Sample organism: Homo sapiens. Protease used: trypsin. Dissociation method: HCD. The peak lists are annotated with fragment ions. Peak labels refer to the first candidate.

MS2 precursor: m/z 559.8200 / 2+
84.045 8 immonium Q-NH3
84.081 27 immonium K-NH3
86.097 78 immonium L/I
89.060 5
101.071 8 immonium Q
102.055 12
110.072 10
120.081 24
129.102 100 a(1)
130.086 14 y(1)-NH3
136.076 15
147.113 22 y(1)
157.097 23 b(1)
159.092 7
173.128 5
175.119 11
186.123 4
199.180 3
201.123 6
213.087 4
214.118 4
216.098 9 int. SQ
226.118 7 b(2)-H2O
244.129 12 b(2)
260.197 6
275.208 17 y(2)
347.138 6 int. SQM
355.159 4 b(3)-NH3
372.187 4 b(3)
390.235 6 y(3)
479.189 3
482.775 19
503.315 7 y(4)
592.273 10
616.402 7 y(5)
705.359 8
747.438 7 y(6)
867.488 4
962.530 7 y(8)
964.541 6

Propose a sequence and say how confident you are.
[Carbamyl]-LSQMILDKK
Certainty: 0.90

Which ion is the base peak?
m/z 129.102 is labelled a(1), which refers to the first residue (L), charge 1+, minus CO.